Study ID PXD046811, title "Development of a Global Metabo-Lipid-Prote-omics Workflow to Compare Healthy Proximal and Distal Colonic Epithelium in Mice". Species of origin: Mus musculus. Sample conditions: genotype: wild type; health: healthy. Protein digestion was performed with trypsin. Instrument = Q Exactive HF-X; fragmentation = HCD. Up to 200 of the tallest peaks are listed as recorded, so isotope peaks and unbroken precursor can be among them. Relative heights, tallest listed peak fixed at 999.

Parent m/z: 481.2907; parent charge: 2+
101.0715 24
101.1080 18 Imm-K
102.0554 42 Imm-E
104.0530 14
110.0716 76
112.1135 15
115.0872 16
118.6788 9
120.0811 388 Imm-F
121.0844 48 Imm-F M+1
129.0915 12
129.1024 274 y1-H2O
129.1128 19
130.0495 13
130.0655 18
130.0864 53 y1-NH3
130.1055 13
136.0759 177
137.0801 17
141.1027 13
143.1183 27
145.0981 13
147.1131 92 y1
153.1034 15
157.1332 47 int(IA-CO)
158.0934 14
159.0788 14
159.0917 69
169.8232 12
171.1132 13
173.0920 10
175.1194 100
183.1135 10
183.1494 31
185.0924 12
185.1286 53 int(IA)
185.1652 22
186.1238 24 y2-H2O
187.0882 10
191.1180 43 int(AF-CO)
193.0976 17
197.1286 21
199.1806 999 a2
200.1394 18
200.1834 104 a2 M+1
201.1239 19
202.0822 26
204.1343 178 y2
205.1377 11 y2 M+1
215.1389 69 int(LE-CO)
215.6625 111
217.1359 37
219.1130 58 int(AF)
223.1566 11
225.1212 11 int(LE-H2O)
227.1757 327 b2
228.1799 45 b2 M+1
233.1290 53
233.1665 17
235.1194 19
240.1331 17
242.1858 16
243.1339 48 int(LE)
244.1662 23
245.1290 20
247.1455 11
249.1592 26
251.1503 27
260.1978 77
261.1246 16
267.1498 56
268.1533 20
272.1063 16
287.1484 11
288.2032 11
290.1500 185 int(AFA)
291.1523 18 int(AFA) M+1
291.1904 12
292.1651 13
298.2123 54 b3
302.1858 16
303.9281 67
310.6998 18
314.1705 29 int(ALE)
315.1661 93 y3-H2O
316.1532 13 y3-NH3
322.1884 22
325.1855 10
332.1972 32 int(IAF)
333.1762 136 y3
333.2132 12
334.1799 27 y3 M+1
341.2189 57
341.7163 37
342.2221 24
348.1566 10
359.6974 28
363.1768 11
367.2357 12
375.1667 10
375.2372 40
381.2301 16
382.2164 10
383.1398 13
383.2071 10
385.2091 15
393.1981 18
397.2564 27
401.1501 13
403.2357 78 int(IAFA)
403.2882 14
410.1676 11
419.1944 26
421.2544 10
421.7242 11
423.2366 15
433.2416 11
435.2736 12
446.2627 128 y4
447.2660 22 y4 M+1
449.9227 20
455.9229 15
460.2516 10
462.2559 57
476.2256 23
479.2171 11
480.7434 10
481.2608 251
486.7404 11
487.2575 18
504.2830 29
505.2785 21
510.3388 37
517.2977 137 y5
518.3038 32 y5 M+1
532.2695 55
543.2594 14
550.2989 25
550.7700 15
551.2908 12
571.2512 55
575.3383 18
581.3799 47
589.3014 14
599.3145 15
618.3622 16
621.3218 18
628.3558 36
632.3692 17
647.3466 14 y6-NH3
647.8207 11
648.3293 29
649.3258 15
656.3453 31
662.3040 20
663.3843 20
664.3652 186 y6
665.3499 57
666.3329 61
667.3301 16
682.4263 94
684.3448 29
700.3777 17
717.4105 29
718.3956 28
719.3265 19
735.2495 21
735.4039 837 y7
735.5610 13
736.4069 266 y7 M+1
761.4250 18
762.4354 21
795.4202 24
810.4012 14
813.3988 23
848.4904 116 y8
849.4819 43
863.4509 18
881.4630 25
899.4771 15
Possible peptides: {"IIAFALEGK": "99%"}
PTMs: none | Matched intensity: 59% | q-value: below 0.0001 | Precursor neutral mass: 960.567 Da | Order not shown by the fragments: none